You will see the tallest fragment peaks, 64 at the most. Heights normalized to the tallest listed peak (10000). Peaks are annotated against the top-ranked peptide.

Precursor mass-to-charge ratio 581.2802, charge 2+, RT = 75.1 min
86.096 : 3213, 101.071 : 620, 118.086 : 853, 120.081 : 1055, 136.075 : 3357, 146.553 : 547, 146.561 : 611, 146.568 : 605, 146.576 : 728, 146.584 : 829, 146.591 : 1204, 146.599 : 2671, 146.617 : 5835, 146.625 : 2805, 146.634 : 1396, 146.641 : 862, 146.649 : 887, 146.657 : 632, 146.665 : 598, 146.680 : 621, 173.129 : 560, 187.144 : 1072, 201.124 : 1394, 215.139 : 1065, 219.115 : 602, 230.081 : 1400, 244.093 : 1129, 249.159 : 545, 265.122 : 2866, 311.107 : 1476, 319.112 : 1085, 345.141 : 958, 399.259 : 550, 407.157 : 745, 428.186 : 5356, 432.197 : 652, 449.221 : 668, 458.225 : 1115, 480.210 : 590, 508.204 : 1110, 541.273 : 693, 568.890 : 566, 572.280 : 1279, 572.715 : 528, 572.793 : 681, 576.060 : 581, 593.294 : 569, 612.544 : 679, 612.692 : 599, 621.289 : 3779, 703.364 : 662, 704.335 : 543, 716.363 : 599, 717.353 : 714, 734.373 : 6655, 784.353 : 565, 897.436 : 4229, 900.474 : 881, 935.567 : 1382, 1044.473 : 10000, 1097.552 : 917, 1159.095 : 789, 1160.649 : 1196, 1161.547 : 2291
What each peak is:
  86.096 Imm-L/I
  101.071 Imm-Q
  118.086 y1
  136.075 Imm-Y
  187.144 a2
  201.124 y2-CH4SO
  215.139 b2
  244.093 int. DQ
  265.122 y2
  311.107 int. YM(+15.99)
  345.141 int. TDQ
  407.157 int. DQY
  428.186 y3
  458.225 b4
  508.204 int. TDQY
  541.273 y4
  572.280 prec-H2O^2
  593.294 a5
  621.289 b5
  704.335 y5
  716.363 b6-H2O
  717.353 b6-NH3
  734.373 b6
  897.436 b7
  1044.473 b8
  1161.547 prec
Proposed peptides: {"ITDQYIYM(+15.99)V": "99%"}
Modified residues: oxidation on M8; Monoisotopic mass: 1160.5424 Da; Precursor error: +3.0 ppm; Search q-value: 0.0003; Measured neutral mass: 1160.546 Da; Order not fixed by the main ion series: I1-T2, D3-Q4

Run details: The specimen is from Homo sapiens. Conditions of this sample: run type: fraction series; strain: SK-N-MC expressing HLA-A*02:01; material: cells; health: Ewing sarcoma; treatment: untreated; extract: HLA class I peptides (bb7.2 immunoprecipitation); fraction: 6. The spectra come from peptides that were not subjected to protease digestion. The instrument was Orbitrap Fusion.